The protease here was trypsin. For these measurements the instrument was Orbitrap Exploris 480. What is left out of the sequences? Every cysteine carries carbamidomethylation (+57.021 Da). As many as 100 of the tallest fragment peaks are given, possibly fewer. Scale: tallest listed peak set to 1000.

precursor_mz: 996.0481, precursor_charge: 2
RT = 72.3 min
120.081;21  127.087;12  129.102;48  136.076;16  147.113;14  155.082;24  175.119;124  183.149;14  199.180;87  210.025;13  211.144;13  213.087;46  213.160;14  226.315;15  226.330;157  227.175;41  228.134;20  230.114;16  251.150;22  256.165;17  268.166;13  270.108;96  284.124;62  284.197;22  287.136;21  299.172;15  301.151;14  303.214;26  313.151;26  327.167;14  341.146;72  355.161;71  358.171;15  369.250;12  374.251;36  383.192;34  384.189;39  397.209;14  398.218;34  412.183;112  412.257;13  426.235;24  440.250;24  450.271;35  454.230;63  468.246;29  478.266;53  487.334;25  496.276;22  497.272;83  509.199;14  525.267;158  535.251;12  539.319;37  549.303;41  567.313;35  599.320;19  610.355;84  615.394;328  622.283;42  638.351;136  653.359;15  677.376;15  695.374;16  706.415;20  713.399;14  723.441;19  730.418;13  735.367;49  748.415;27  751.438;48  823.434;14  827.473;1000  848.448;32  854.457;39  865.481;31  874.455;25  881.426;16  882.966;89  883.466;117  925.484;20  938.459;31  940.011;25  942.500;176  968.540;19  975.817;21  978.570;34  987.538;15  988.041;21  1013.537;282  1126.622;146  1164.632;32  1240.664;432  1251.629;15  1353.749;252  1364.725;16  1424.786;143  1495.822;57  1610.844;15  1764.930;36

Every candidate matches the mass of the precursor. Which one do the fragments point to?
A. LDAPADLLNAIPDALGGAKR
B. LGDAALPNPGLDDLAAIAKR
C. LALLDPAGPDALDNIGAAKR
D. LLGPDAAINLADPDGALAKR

Answer: D
Matched ions (b and y): 5 for A, 7 for B, 6 for C and 29 for D.

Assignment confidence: 99%
Ion assignments: internal-GP-CO at 127.087; internal-GP at 155.082; y1 at 175.119; a2 at 199.180; internal-PD at 213.087; b2 at 227.175; internal-IN at 228.134; internal-AAI at 256.165; internal-LGP at 268.166; internal-GPD at 270.108; internal-PDA at 284.124; b3 at 284.197; internal-AIN at 299.172; y2 at 303.214; internal-GPDA at 341.146; internal-PDAA at 355.161; y3 at 374.251; internal-LGPD at 383.192; internal-LADP at 397.209; internal-AINL at 412.257; internal-PDGAL at 454.230; internal-PDAAI at 468.246; b5-H2O at 478.266; y4 at 487.334; b5 at 496.276; internal-PDGALA at 525.267; a6 at 539.319; b6-H2O at 549.303; b6 at 567.313; a7 at 610.355; y6 at 615.394; b7 at 638.351; y13²⁺ at 677.376; y7-NH3 at 713.399; a8 at 723.441; y7 at 730.418; y15²⁺ at 748.415; b8 at 751.438; y8 at 827.473; b9-NH3 at 848.448; y17²⁺ at 854.457; b9 at 865.481; y18-NH3²⁺ at 874.455; y18²⁺ at 882.966; y18²⁺+i at 883.466; y9 at 942.500; b10 at 978.570; prec-NH3²⁺ at 987.538; prec-NH3²⁺+i at 988.041; y10 at 1013.537; y11 at 1126.622; b12 at 1164.632; y12 at 1240.664; y13 at 1353.749; y14 at 1424.786; y15 at 1495.822; y16 at 1610.844; y18 at 1764.930